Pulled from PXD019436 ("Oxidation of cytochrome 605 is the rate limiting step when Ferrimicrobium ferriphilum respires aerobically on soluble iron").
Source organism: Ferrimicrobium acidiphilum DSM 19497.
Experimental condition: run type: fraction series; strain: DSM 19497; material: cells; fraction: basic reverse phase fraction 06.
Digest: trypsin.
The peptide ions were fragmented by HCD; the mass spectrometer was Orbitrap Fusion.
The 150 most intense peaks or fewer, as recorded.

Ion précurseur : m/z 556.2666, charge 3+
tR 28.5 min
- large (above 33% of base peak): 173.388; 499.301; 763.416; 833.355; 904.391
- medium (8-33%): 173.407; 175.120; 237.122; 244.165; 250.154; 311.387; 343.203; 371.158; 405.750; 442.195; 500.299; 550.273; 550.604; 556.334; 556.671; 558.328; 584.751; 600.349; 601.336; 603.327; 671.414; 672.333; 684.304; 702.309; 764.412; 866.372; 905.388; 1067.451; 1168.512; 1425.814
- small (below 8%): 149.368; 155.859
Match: DRDDLSMAYTPGVAR
Confidence: 90%
Mods: none
Elemental formula: C69H111N21O25S
Theoretical neutral mass: 1665.7781 Da
Bond coverage: 6 of 14
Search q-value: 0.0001
Source protein: NAD-dependent malic enzyme (FEAC_09470, A0A0D8FVD9)
Interpreted peaks: y5 499.301; b8 904.391; b7 833.355; y7 763.416; y6 600.349; b8 13C 905.388; b6 702.309; y5 13C 500.299; y5^2 250.154; b9 1067.451; p-H2O^3 550.273; p-H2O^3 13C 550.604; b6-H2O 684.304; b10^2 584.751; b10 1168.512; y7 13C 764.412; y1 175.120